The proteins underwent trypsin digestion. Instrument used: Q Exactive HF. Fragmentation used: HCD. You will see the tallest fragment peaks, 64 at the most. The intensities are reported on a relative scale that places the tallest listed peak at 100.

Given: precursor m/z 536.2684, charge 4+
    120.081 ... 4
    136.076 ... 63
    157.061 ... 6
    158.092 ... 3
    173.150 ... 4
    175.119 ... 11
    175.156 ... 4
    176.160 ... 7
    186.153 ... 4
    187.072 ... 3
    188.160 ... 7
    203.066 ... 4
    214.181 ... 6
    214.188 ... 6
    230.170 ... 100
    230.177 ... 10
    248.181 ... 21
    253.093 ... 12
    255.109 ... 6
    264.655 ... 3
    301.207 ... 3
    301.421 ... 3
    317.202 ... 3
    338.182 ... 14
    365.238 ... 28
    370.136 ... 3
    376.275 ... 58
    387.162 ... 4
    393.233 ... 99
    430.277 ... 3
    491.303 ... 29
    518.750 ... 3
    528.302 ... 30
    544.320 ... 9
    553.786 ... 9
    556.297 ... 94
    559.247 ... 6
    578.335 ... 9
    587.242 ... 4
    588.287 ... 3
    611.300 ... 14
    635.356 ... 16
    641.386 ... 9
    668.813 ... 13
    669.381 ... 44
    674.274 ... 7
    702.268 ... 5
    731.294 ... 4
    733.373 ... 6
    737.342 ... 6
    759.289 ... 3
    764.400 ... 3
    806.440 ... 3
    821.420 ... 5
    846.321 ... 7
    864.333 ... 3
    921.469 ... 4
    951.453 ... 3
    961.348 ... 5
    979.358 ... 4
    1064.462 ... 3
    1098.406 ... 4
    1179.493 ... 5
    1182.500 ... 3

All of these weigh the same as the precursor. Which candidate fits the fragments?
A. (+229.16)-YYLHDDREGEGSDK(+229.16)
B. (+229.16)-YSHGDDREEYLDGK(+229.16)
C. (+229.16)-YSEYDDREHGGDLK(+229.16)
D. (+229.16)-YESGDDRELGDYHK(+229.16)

Candidate A. A count of matched b and y ions gives 16 for A, 2 for B, 2 for C and 2 for D.

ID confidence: 99%
Explained peaks:
136.076  immonium Y
187.072  internal EG
203.066  internal SD
230.170  whole tag
253.093  internal HD
365.238  a1
376.275  y1
387.162  internal DDR
393.233  b1
491.303  y2
518.750  b6++
528.302  a2
553.786  y8++
556.297  b2
578.335  y3
588.287  b7-NH3++
611.300  y9++
635.356  y4
641.386  a3
668.813  y10++
669.381  b3
737.342  y11++
764.400  y5
806.440  b4
821.420  y6
921.469  b5